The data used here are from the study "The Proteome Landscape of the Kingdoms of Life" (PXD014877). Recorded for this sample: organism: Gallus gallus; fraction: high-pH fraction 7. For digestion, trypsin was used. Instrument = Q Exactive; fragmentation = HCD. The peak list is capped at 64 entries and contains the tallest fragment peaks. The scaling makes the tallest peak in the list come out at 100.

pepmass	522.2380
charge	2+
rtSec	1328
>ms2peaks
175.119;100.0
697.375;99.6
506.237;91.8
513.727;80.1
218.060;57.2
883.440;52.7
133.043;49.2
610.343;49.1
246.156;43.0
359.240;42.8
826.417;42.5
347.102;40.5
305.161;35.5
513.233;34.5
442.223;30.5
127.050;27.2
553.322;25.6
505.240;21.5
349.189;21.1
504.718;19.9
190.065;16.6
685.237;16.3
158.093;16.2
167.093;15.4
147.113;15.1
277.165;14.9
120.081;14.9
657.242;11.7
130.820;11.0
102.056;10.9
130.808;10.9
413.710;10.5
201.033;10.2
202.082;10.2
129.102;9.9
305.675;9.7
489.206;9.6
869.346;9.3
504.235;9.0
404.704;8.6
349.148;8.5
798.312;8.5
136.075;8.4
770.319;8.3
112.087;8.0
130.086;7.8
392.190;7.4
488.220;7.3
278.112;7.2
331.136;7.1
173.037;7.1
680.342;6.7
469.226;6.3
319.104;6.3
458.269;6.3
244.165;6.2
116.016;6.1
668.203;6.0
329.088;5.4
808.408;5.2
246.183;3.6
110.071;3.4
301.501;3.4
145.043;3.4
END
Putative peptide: C(cam)GESGH(cam)LAR - 0.90
Elemental formula: C40H66N16O15S; Monoisotopic mass: 1042.4614 Da; Precursor error: +0.0 ppm; Backbone bonds with an ion: 8 of 8; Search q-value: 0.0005; Observed mass: 1042.461 Da; Stretches of unproven order: none
Identified fragments: 175.119 y1, 697.375 y6, 513.727 precursor-NH3^2, 218.060 b2, 883.440 y8, 133.043 a1, 610.343 y5, 246.156 y2, 359.240 y3, 826.417 y7, 347.102 b3, 513.233 precursor-H2O^2, 442.223 y8^2, 553.322 y4, 349.189 y6^2, 190.065 a2, 685.237 b6, 158.093 y1-NH3, 277.165 y4^2, 657.242 a6, 102.056 imm. E, 413.710 y7^2, 305.675 y5^2, 404.704 y7-H2O^2, 112.087 imm. R-NH3, 680.342 y6-NH3, 319.104 a3, 329.088 b3-H2O, 808.408 y7-H2O, 110.071 imm. H